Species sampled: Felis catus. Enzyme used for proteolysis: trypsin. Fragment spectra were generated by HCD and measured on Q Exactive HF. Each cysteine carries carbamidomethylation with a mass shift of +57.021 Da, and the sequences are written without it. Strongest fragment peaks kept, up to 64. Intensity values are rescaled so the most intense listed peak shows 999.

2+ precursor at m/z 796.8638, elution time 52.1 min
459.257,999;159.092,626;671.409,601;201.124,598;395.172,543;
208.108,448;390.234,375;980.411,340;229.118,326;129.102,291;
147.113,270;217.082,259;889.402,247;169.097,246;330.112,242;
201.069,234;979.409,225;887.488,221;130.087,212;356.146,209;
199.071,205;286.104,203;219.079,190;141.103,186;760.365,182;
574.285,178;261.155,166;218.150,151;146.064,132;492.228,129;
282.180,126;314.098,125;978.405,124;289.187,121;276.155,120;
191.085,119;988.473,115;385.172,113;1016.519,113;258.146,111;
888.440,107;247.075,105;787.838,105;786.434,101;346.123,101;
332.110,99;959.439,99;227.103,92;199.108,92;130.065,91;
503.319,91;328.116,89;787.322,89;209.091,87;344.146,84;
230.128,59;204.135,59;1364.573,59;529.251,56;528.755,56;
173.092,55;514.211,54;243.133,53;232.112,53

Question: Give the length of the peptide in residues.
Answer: 14 residues long.

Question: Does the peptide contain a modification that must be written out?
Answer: No modification to report.

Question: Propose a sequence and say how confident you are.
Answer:
- VEDTCVEWDPTGGK: 0.90

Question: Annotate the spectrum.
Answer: 129.10 (y(1)-H2O), 130.09 (y(1)-NH3), 147.11 (y(1)), 159.09 (Imm-W), 201.12 (a(2)), 204.14 (y(2)), 229.12 (b(2)), 261.16 (y(3)), 328.12 (int EDT-H2O), 344.15 (b(3)), 346.12 (int EDT), 459.26 (y(5)), 574.29 (y(6)), 760.37 (y(7)), 787.84 (parent-H2O^2), 889.40 (y(8)), 988.47 (y(9)), 1364.57 (y(12))

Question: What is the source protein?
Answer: Fibronectin type III and SPRY domain containing 1 like (FSD1L, A0ABI7WT30), residues 296 to 309.

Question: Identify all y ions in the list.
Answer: y1, y2, y3, y5, y6, y7, y8, y9 and y12.

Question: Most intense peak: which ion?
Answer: At m/z 459.257: y(5), corresponding to the last 5 residues (PTGGK), charge 1+.

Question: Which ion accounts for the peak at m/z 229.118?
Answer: m/z 229.118 = b(2); the first 2 residues (VE), charge 1+.